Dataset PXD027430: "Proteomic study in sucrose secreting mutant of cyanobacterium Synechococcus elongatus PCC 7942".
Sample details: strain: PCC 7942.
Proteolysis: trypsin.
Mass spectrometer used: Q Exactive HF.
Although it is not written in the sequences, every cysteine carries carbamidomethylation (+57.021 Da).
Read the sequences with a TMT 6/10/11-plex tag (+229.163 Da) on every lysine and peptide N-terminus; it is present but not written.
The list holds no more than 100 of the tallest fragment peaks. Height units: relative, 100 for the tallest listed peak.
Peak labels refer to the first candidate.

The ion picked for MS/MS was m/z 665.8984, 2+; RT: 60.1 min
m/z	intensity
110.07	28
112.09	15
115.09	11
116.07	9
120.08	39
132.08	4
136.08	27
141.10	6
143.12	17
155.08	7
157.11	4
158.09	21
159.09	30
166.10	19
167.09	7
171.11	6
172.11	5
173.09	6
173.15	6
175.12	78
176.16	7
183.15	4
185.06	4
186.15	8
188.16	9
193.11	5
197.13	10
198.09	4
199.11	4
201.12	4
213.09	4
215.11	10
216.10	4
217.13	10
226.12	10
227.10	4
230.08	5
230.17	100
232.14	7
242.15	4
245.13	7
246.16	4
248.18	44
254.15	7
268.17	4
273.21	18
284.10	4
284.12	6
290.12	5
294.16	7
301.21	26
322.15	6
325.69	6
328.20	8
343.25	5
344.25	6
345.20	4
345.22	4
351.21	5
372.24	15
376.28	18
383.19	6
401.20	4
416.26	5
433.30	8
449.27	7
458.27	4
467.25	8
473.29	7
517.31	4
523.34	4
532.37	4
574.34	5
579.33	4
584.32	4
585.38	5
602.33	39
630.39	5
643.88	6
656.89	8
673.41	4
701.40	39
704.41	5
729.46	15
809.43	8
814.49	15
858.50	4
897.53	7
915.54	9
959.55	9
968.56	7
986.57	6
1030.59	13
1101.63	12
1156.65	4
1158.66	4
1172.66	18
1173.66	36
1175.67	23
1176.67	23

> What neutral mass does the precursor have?
With 1.00728 as the proton mass, (m/z − 1.00728) × 2 = 1329.782 Da.

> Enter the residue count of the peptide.
11 residues long.

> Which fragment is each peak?
y1 175.12, y2 232.14, y3 345.22, y4 416.26, y5 517.31, y6 630.39, y7 729.46, y8 858.50, y9 959.55, y10 1030.59, b1 301.21, b2 372.24, b3 473.29, b4 602.33, b5 701.40, b6 814.49, b7 915.54, b8 986.57, y1-H2O 157.11, y1-NH3 158.09, y2-NH3 215.11, y3-NH3 328.20, b4-H2O 584.32, b7-H2O 897.53, b8-H2O 968.56, a1 273.21, a2 344.25, a4 574.34, a5 673.41, p-H2O++ 656.89, internal ALG 242.15, internal ATEV 401.20, immonium R-NH3 112.09, intact tag 230.17

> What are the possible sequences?
AATEVLTALGR
Match probability: 0.99

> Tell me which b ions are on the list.
b1, b2, b3, b4, b5, b6, b7 and b8.